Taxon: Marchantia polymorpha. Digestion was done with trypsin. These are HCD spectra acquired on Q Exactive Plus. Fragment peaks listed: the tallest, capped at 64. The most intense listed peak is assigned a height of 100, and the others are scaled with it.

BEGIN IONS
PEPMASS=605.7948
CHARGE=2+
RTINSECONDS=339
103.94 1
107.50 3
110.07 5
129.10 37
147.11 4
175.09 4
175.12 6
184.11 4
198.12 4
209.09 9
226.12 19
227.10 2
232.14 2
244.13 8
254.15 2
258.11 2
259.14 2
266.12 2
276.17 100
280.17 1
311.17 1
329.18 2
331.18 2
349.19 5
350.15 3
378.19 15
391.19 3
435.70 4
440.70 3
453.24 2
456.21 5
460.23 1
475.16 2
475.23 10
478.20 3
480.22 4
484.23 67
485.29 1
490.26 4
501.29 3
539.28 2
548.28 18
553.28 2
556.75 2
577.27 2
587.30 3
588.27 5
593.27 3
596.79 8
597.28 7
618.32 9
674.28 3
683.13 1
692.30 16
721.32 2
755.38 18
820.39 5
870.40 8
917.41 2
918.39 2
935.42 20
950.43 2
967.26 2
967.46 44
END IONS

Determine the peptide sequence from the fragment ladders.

Neutral precursor mass: 1209.575 Da, from m/z 605.7948 at charge 2+.

Reading the y ions from the C-terminus, with water plus a proton (19.018) as the start:
y1 175.12: +156.10 = R
y2 276.17: +101.05 = T
y3 391.19: +115.02 = D
y4 490.26: +99.07 = V
y5 618.32: +128.06 = Q
y6 755.38: +137.06 = H
y7 870.40: +115.02 = D
y8 967.46: +97.06 = P
From the last y ion to the intact peptide (MH+): 243.12 = a gap that fits D + K, or R + S (order open)

b ladder (N-terminus first), start = proton (1.007):
b2 244.13: +243.12 = a gap that fits D + K, or R + S (order open)
b4 456.21: +212.08 = a gap that fits D + P (order open)
b5 593.27: +137.06 = H
b6 721.32: +128.05 = Q
b7 820.39: +99.07 = V
b8 935.42: +115.03 = D
Between the last b ion and the whole peptide (MH+ - H2O): 257.15 = a gap that fits E + K, or R + T (order open)

So far the sequence reads (243.12 Da)PDHQVDTR, with masses in place of the unread parts.

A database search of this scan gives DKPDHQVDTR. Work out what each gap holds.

243.12: DK, 243.122 by calculation
Whole peptide: calculated 1209.574 Da, measured 1209.575.

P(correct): 0.99
Interpreted peaks: immonium H 110.07; y1 175.12; b2-H2O 226.12; b2-NH3 227.10; b2 244.13; y2-NH3 259.14; HQ internal 266.12; y2 276.17; PDH internal 350.15; y6^2 378.19; y3 391.19; y7^2 435.70; b4 456.21; y8-H2O^2 475.23; PDHQ internal 478.20; DHQV internal 480.22; y8^2 484.23; y4 490.26; y9-H2O^2 539.28; y9^2 548.28; PDHQV internal 577.27; b5 593.27; p-H2O^2 596.79; p-NH3^2 597.28; y5 618.32; PDHQVD internal 692.30; b6 721.32; y6 755.38; b7 820.39; y7 870.40; b8-H2O 917.41; b8-NH3 918.39; b8 935.42; y8-NH3 950.43; y8 967.46